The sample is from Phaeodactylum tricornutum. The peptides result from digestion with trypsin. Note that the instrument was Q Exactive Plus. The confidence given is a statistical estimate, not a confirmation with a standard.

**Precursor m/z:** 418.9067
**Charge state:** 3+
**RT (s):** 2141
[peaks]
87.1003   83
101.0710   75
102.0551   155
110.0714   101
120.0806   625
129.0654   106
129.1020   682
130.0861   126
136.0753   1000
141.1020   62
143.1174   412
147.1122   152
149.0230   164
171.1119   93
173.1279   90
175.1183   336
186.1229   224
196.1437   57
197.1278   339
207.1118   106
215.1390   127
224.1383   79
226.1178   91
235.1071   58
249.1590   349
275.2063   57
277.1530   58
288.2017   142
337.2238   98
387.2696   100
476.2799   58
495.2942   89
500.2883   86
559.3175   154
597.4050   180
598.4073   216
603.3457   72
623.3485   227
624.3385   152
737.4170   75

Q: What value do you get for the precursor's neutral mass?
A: The m/z less the proton mass (1.00728), all multiplied by 3, is 1253.698 Da.

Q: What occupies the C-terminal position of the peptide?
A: It is lysine (K).

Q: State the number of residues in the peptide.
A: 10 residues long.

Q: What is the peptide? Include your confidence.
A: {"QLLYLEGYKK": "99%"}

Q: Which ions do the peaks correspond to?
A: 101.0710 = a1+; 102.0551 = imm(E); 129.1020 = y1-H2O+; 130.0861 = y1-NH3+; 136.0753 = imm(Y); 147.1122 = y1+; 224.1383 = b2-H2O+; 275.2063 = y2+; 337.2238 = b3-H2O+; 495.2942 = y4+; 500.2883 = b4-H2O+; 624.3385 = y5+; 737.4170 = y6+

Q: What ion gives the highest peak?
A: Identity of m/z 136.0753: imm(Y) - the immonium ion of tyrosine.

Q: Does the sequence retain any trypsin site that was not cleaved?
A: 1: after K9.

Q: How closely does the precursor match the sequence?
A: Theoretical m/z = 418.9079, thus error = -2.9 ppm.